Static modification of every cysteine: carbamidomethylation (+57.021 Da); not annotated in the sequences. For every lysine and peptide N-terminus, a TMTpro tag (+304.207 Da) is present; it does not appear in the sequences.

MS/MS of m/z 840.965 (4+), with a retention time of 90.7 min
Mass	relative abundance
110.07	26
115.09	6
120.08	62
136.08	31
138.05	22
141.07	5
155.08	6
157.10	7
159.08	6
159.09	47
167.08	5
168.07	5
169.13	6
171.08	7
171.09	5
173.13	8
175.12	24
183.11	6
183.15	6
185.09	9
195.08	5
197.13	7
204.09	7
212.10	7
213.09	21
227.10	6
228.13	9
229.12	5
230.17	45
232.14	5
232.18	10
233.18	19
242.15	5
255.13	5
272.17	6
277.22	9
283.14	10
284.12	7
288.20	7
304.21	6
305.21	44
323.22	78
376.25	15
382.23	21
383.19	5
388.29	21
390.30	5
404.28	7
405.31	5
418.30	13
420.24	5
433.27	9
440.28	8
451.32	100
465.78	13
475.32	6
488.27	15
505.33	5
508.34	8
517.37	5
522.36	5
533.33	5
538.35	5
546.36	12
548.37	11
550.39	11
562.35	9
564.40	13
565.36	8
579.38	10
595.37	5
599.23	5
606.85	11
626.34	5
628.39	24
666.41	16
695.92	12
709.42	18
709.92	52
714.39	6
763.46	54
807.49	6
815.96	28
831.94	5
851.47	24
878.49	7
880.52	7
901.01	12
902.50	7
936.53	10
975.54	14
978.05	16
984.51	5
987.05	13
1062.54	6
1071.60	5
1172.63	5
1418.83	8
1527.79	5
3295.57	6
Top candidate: QLYNKYPDAVATWLNPDPSQK
Estimated confidence: 99%
Molecular formula: C136[13C]21H241N31[15N]6O43; Bond coverage: 16 of 20; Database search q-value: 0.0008; Protein: Osteopontin (SPP1, P10451); Organism: Homo sapiens; Observed mass: 3359.831 Da; Residues the ladder does not order: N4-K5, P7-D8, W13-N15
Marked peaks: immonium Y at 136.08, int PS-CO at 157.10, immonium W at 159.09, int PS-H2O at 167.08, int PS at 185.09, int NP at 212.10, int PD at 213.09, int LN at 228.13, int AVA at 242.15, int PDA at 284.12, intact tag at 305.21, y4 2+ at 382.23, int PDAV at 383.19, b1 at 433.27, y1 at 451.32, y6 2+ at 488.27, b2 at 546.36, y2-NH3 at 562.35, y2 at 579.38, b5 2+ at 628.39, y3 at 666.41, b3 at 709.42, b6 2+ at 709.92, y4 at 763.46, b8 2+ at 815.96, b9 2+ at 851.47, y5 at 878.49, b10 2+ at 901.01, b11 2+ at 936.53, y6 at 975.54, b12-H2O 2+ at 978.05, b12 2+ at 987.05, b6 at 1418.83

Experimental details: The sample was taken from Homo sapiens. Enzyme: trypsin. MS2 spectra: HCD, acquired on Orbitrap Exploris 480.